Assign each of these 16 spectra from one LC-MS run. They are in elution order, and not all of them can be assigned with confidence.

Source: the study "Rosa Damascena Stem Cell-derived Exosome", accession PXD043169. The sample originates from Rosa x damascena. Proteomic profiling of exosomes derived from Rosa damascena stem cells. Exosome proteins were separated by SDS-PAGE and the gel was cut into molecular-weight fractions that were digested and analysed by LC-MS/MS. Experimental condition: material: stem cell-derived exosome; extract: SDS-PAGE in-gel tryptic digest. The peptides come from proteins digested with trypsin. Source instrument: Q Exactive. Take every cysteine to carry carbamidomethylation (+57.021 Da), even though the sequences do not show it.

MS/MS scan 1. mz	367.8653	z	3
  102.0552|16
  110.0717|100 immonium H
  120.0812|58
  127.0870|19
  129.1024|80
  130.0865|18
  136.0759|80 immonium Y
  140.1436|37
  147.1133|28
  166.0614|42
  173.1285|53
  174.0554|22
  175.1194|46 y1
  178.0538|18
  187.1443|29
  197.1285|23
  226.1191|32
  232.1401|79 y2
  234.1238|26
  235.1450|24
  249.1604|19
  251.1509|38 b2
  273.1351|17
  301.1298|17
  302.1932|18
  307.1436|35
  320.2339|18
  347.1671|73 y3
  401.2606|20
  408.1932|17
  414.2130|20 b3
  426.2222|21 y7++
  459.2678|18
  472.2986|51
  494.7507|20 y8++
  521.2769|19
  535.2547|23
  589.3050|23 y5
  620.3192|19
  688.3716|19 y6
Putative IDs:
1. IHYVNKDGR	0.99
Elemental formula: C48H76N16O14
Error: +1.2 ppm
Intensity explained: 39%
Cleavages seen: 7 of 8

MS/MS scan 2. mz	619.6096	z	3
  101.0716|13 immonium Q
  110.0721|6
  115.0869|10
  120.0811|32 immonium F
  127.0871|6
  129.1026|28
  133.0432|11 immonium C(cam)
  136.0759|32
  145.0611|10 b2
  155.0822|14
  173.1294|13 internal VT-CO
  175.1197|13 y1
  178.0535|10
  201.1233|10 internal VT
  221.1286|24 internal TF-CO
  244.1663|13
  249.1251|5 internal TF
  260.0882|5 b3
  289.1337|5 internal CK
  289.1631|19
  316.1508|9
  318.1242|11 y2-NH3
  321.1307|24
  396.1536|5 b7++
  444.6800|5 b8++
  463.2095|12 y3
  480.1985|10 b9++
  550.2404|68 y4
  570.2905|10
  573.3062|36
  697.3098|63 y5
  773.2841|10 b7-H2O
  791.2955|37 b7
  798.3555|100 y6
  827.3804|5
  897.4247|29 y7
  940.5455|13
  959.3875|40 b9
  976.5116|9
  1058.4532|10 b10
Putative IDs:
1. SGDQCKDPAVTFSQCR isolated at M+1	0.99
Elemental formula: C74H118N24O28S2
Intensity explained: 69%
Cleavages seen: 10 of 15
Protein: Alpha-mannosidase (RchiOBHm_Chr2g0099201, A0A2P6RLT0)
Residues: 454-469

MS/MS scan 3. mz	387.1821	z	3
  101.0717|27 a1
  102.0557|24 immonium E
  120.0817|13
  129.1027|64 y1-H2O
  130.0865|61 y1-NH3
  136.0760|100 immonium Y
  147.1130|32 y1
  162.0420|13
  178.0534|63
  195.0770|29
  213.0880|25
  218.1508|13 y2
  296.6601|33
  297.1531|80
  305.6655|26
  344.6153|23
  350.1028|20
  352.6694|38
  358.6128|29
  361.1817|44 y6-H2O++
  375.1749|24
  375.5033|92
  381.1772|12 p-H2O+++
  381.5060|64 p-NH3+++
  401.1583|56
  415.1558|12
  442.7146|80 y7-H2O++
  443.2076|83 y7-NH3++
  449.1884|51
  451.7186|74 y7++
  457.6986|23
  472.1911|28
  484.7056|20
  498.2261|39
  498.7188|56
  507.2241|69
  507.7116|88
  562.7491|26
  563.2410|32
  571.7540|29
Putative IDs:
1. QEYEQLIAK and a calcium ion in place of two protons (+37.947 Da), position not fixed by the fragments	0.30
2. other	0.70

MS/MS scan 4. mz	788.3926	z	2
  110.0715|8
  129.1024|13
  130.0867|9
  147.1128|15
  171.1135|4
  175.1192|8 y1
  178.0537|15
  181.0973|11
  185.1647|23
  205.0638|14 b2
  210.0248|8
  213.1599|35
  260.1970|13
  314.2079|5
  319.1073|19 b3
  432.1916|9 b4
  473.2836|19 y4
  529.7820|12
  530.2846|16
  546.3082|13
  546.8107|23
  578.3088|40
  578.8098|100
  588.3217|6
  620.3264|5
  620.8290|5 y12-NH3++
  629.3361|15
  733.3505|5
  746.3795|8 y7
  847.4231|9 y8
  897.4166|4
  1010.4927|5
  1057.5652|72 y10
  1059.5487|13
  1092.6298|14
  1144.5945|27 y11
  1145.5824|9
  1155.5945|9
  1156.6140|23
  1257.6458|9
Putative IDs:
1. M(ox)GNLSPLTGTN(deam)GQIR	0.98
Elemental formula: C64H110N20O24S
Error: -1.0 ppm
Intensity explained: 29%
Cleavages seen: 8 of 14
Protein: Peroxidase (RchiOBHm_Chr3g0461001, A0A2P6R8H8)
Residues: 294-308

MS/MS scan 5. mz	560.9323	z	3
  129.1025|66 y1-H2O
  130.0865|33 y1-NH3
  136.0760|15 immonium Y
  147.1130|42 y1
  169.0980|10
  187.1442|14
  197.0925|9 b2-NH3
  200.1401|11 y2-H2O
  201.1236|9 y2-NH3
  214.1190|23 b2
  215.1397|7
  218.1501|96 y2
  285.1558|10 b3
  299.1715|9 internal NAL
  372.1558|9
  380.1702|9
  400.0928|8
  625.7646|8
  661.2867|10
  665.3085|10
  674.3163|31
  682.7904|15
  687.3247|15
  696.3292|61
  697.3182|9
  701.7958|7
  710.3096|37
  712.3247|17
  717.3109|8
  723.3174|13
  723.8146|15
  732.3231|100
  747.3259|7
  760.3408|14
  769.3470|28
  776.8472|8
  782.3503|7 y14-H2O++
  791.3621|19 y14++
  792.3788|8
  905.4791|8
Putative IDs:
1. VNALYSTPSIYTDAK, carrying a calcium ion in place of two protons (+37.947 Da) at an undetermined site	0.20
2. VNALYSTPSLYTDAK and a calcium ion in place of two protons (+37.947 Da), position not fixed by the fragments	0.20
3. other	0.60
I/L variants: identical fragment masses.

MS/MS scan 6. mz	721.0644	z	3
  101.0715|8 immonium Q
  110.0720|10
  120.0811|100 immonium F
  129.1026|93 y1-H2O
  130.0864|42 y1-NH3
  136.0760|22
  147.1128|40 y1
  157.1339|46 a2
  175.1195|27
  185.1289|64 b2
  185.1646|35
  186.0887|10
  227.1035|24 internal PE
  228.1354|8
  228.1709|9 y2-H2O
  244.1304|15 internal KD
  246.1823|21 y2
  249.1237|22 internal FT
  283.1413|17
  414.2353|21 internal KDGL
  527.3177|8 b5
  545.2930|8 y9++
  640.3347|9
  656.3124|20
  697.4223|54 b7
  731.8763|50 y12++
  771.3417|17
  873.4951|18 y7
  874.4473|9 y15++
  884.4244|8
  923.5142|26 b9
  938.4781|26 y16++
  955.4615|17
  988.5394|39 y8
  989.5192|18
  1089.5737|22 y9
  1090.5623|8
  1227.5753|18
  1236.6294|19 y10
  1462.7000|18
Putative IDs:
1. ALVKDGLPEFTDEQKELVK isolated at M+2	0.99
Elemental formula: C97H159N23O32
Intensity explained: 75%
Cleavages seen: 11 of 18
Protein: Putative beta-glucosidase (RchiOBHm_Chr2g0174751, A0A2P6S6A5)
Residues: 371-389

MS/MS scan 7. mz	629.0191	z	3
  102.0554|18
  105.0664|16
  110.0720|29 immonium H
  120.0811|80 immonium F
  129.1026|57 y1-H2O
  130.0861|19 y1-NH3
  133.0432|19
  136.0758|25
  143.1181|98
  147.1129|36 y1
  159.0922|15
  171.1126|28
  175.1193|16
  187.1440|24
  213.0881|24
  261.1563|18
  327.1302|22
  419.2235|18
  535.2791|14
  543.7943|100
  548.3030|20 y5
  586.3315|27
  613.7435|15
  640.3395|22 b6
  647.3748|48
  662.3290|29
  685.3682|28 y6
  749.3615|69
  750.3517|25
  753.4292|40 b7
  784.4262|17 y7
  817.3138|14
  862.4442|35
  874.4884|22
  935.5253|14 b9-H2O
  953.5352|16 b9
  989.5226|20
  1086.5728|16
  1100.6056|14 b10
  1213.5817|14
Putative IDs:
1. ASIRPDIVTFVHSNISK isolated at M+1	0.90
Elemental formula: C84H138N24O25
Intensity explained: 33%
Cleavages seen: 7 of 16

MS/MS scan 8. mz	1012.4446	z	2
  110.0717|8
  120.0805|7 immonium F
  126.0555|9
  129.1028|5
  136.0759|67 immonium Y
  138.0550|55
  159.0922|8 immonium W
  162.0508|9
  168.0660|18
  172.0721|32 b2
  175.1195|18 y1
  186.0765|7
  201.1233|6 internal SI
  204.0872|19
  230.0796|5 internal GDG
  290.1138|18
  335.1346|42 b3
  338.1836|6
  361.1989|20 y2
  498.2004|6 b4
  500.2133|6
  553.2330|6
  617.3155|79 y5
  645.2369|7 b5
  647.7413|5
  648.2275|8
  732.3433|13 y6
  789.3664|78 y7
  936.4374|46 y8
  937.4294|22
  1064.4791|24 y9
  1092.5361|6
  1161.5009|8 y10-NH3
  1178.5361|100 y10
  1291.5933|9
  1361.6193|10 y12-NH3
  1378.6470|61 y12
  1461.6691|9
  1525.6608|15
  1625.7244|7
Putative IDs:
1. GNYYM(ox)SINQFGDGAQWR isolated at M+1	0.99
Elemental formula: C89H123N25O28S
Intensity explained: 72%
Cleavages seen: 12 of 16
Protein: Alpha-mannosidase (RchiOBHm_Chr2g0099201, A0A2P6RLT0)
Residues: 838-854

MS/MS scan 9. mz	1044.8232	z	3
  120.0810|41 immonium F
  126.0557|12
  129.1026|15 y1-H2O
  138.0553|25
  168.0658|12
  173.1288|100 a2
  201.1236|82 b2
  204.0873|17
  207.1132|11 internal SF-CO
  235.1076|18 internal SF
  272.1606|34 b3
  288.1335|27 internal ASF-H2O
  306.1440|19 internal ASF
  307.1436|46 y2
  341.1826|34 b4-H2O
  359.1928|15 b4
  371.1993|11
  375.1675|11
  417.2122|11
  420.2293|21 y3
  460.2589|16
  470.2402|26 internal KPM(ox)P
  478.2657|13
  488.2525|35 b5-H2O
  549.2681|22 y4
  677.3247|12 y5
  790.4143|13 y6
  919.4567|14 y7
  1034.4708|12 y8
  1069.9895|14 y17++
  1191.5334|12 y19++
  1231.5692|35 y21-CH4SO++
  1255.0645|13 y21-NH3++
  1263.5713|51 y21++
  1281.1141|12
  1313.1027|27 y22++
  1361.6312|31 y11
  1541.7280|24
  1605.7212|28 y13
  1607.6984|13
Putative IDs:
1. SIASFVGSNEYQNKPM(ox)PTEDELQELCK isolated at M+2	0.75
2. SIASFVGSNEYQNKP(ox)MPTEDELQELCK isolated at M+2	0.20
The fragments leave the site open.
Protein: Putative long-chain-alcohol oxidase, FAD/NAD(P)-binding domain-containing protein (RchiOBHm_Chr4g0439661, A0A2P6R2V7)
Residues: 426-452

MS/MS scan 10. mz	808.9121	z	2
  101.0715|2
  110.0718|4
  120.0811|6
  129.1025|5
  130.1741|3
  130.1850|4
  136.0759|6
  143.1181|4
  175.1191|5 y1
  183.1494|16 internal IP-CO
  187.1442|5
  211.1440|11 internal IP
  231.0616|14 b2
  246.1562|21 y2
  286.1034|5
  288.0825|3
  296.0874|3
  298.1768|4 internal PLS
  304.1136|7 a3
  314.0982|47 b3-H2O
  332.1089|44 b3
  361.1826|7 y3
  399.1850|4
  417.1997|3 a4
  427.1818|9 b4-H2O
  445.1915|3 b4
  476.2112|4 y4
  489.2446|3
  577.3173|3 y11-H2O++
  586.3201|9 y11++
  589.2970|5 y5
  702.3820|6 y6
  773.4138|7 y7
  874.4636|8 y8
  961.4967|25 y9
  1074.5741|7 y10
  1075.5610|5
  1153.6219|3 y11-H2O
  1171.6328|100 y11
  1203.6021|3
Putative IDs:
1. DDTIPLSTALIDDAR isolated at M+1	0.99
Elemental formula: C68H114N18O27
Intensity explained: 85%
Cleavages seen: 13 of 14
Protein: Putative beta-glucosidase (RchiOBHm_Chr2g0174751, A0A2P6S6A5)
Residues: 481-495

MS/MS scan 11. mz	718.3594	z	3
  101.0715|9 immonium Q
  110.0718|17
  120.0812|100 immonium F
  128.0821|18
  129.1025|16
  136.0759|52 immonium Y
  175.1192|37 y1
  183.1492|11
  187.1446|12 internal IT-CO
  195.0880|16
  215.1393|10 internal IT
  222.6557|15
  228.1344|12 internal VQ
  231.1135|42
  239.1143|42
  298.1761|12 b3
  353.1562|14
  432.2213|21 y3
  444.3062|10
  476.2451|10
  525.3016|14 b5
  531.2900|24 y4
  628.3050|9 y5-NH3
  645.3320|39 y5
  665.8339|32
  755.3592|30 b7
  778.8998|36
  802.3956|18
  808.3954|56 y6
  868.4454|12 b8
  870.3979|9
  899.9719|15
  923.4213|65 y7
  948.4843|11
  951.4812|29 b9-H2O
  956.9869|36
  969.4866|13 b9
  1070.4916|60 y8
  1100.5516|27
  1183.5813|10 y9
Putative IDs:
1. SPIVQDDITLFDYNVQER isolated at M+1	0.99
Elemental formula: C95H146N24O33
Intensity explained: 61%
Cleavages seen: 12 of 17
Protein: alpha-mannosidase (RchiOBHm_Chr2g0176481, A0A2P6S6P6)
Residues: 248-265

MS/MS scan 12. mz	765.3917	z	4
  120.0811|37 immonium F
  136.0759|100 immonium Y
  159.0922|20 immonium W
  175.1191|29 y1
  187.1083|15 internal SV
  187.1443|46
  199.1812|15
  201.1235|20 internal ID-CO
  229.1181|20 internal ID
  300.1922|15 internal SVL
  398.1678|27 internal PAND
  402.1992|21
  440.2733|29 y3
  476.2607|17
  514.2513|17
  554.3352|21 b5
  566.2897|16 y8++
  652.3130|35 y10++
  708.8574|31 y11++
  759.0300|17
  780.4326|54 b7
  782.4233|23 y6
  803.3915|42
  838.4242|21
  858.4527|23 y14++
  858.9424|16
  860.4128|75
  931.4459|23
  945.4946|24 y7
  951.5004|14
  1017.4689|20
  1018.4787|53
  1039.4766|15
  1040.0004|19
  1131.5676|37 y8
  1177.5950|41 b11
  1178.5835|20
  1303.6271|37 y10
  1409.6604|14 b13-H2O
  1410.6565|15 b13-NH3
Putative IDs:
1. IPVPFPEPANDYSVLIGDWYNIDHKR isolated at M+3	0.85
2. other	0.15
Elemental formula: C143H207N35O40
Intensity explained: 60%
Cleavages seen: 11 of 25
Protein: Putative laccase (RchiOBHm_Chr6g0279531, A0A2P6PT18)
Residues: 149-174

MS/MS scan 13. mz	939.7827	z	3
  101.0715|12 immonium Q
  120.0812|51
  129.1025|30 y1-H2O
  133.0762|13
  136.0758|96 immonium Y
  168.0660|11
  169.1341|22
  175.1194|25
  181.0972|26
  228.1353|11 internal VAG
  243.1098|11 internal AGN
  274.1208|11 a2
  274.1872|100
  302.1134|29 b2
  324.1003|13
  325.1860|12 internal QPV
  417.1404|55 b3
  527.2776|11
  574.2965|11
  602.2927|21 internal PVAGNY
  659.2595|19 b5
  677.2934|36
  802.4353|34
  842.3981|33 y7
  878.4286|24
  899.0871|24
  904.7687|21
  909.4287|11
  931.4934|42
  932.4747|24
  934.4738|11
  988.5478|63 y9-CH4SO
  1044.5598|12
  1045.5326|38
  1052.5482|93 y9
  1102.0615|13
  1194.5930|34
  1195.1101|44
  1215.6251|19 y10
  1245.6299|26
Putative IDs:
1. DWDLEVNQPVAGNYYPINLGM(ox)YTK isolated at M+1	0.85
2. other	0.15
Elemental formula: C128H186N30O40S
Intensity explained: 43%
Cleavages seen: 6 of 23
Protein: Alpha-mannosidase (RchiOBHm_Chr7g0188771, A0A2P6P4J9)
Residues: 760-783

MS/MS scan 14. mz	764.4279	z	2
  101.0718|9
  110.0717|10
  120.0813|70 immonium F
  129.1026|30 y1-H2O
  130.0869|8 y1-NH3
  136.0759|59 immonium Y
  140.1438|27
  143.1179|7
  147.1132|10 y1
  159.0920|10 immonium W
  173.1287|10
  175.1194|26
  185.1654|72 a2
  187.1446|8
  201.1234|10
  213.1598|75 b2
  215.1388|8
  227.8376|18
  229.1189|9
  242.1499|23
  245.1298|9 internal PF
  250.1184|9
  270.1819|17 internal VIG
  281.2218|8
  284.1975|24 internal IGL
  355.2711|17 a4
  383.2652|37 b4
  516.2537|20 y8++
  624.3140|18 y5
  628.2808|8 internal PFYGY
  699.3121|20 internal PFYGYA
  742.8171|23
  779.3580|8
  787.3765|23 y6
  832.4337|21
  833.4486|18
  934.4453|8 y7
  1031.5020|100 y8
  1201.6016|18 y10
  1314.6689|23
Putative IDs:
1. IVIGLPFYGYAWK isolated at M+1	0.99
Elemental formula: C79H111N15O16
Intensity explained: 71%
Cleavages seen: 8 of 12
Protein: Putative glycoside hydrolase family 18, catalytic domain, glycoside hydrolase, catalytic (RchiOBHm_Chr2g0086161, A0A2P6RIB0)
Residues: 260-272

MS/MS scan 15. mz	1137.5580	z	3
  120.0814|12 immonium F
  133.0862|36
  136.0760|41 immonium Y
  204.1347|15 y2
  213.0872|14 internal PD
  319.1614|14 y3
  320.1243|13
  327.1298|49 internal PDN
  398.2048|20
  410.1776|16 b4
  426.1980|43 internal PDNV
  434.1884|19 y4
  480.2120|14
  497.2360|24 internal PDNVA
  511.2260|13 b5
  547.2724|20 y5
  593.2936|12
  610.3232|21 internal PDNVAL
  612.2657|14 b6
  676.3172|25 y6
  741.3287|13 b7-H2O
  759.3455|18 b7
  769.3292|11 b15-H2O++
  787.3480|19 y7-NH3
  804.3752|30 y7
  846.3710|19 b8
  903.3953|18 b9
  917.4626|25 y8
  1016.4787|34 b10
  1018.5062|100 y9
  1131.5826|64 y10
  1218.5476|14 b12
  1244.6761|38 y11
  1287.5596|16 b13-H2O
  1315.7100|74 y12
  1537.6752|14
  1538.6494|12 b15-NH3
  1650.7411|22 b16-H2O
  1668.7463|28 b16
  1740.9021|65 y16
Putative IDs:
1. NSHATTFSGIDSSYSLPDNVALITLQELDDGK isolated at M+2	0.99
Elemental formula: C147H230N38O55
Intensity explained: 90%
Cleavages seen: 20 of 31
Protein: Putative alpha-mannosidase (RchiOBHm_Chr2g0176471, A0A2P6S6P1)
Residues: 452-483

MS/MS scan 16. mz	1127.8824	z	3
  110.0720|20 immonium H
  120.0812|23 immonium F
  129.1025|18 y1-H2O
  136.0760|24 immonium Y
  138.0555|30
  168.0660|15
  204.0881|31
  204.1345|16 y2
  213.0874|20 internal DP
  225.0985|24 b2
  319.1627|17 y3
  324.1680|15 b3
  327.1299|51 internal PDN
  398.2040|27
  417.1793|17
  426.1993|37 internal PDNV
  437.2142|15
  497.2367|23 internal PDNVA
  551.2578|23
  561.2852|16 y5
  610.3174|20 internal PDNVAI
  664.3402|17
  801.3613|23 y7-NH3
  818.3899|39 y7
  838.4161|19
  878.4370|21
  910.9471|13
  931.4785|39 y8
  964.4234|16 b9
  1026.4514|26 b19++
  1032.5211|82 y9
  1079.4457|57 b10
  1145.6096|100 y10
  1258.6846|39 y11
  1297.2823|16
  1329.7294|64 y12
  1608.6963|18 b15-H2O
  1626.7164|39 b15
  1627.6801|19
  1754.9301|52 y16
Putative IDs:
1. SHVTTFSGM(ox)DPSYSLPDNVAILTIQELEDGK isolated at M+1	0.90
Elemental formula: C147H230N36O53S
Intensity explained: 78%
Cleavages seen: 14 of 30
Protein: Alpha-mannosidase (RchiOBHm_Chr7g0188771, A0A2P6P4J9)
Residues: 886-916